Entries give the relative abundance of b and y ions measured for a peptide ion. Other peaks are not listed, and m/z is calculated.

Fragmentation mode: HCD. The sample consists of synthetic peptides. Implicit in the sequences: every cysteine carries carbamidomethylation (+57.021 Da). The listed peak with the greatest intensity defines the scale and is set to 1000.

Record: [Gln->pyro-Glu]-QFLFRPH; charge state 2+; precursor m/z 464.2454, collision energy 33
556.299 / 1000 y4; 409.231 / 370 y3; 253.130 / 310 y2; 669.383 / 310 y5; 156.077 / 240 y1;
335.195 / 200 y5^2; 675.361 / 200 b5; 278.653 / 120 y4^2; 372.192 / 80 b3; 772.414 / 50 b6;
259.108 / 40 b2; 519.260 / 10 b4

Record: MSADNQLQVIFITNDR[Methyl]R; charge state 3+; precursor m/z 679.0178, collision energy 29
952.503 / 1000 y16^2; 908.987 / 850 y15^2; 873.468 / 670 y14^2; 694.904 / 590 y11^2; 815.955 / 550 y13^2;
638.362 / 320 y10^2; 758.933 / 300 y12^2; 219.080 / 130 b2; 574.333 / 100 y9^2; 345.236 / 70 y2;
524.799 / 50 y8^2; 405.144 / 40 b4; 173.121 / 30 y2^2; 468.257 / 30 y7^2; 290.117 / 20 b3;
175.119 / 10 y1; 519.187 / 10 b5; 647.245 / 10 b6; 788.437 / 10 y6

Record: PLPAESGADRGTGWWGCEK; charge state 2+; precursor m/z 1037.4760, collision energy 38
932.408 / 1000 y17^2; 493.208 / 896 y4; 211.144 / 428 b2; 679.287 / 428 y5; 436.186 / 312 y3;
276.155 / 221 y2; 1236.558 / 221 y10; 783.841 / 208 y14^2; 147.113 / 195 y1; 848.363 / 195 y15^2;
883.881 / 104 y16^2; 865.366 / 91 y6; 922.388 / 91 y7; 1351.585 / 91 y11; 988.950 / 78 y18^2;
1080.457 / 78 y9; 1479.643 / 78 y13; 1566.675 / 78 y14; 308.197 / 65 b3

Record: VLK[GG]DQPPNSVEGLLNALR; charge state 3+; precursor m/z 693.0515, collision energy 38
885.515 / 1000 y8; 756.473 / 880 y7; 586.367 / 440 y5; 473.283 / 350 y4; 690.386 / 300 y13^2;
175.119 / 270 y1; 698.383 / 220 b5; 984.584 / 190 y9; 1071.616 / 160 y10; 455.298 / 140 b3;
1282.711 / 130 y12; 213.160 / 120 b2; 1185.659 / 110 y11; 359.240 / 80 y3; 1379.764 / 70 y13;
288.203 / 60 y2; 570.325 / 60 b4; 795.436 / 60 b6; 641.859 / 40 y12^2; 1093.564 / 40 b9;
349.695 / 20 b5^2; 398.222 / 20 b6^2; 547.285 / 20 b9^2; 1006.532 / 20 b8

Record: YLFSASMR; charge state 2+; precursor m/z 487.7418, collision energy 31
698.329 / 1000 y6; 551.261 / 340 y5; 277.155 / 160 b2; 811.413 / 120 y7; 464.229 / 90 y4;
175.119 / 40 y1; 393.191 / 40 y3

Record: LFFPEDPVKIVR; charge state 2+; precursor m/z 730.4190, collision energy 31
526.809 / 1000 y9^2; 1052.610 / 810 y9; 600.343 / 580 y10^2; 711.488 / 560 y6; 261.160 / 540 b2;
826.515 / 150 y7; 1199.678 / 140 y10; 955.557 / 120 y8; 413.761 / 70 y7^2; 175.119 / 50 y1;
356.247 / 40 y6^2; 387.271 / 40 y3; 408.228 / 40 b3; 274.187 / 30 y2; 478.282 / 30 y8^2;
515.366 / 30 y4; 673.877 / 30 y11^2; 614.435 / 10 y5

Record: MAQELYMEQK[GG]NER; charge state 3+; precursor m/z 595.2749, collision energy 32
917.444 / 1000 y6; 1048.484 / 890 y7; 788.401 / 760 y5; 1211.547 / 620 y8; 660.342 / 600 y4;
418.204 / 520 y3; 203.085 / 360 b2; 606.277 / 300 y8^2; 175.119 / 250 y1; 1324.631 / 240 y9;
524.746 / 210 y7^2; 331.143 / 180 b3; 304.162 / 150 y2; 460.186 / 130 b4; 1453.674 / 120 y10;
573.270 / 110 b5; 736.333 / 100 b6; 662.819 / 80 y9^2; 727.341 / 80 y10^2; 330.675 / 40 y4^2;
394.704 / 40 y5^2; 459.225 / 40 y6^2; 826.888 / 40 y12^2; 791.370 / 30 y11^2; 867.374 / 20 b7

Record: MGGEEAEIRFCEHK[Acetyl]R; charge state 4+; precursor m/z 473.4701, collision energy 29
694.349 / 1000 y10^2; 758.870 / 850 y11^2; 658.830 / 430 y9^2; 594.309 / 400 y8^2; 587.278 / 150 y14^3;
537.767 / 120 y7^2; 823.391 / 120 y12^2; 396.542 / 90 y8^3; 568.270 / 80 y13^3; 482.283 / 70 y3;
189.069 / 60 b2; 463.235 / 60 y10^3; 175.119 / 40 y1; 345.224 / 40 y2; 241.645 / 30 y3^2;
506.249 / 30 y11^3; 918.425 / 30 y6; 459.716 / 20 y6^2; 611.326 / 20 y4; 851.902 / 20 y13^2;
549.263 / 10 y12^3

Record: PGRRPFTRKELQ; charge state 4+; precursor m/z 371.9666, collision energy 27
409.235 / 1000 b10^3; 446.930 / 701 b11^3; 356.206 / 195 b6^2; 147.076 / 184 y1; 366.221 / 172 b9^3;
234.146 / 115 b4^2; 323.523 / 34 b8^3; 509.788 / 34 y8^2; 484.780 / 23 b8^2; 613.349 / 23 b10^2;
260.160 / 11 y2

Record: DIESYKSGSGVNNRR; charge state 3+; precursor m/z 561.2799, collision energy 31
727.361 / 1000 y13^2; 662.839 / 762 y12^2; 537.792 / 381 y10^2; 473.744 / 333 y9^2; 229.118 / 310 b2;
619.323 / 286 y11^2; 358.161 / 95 b3; 430.228 / 71 y8^2; 175.119 / 48 y1; 445.193 / 48 b4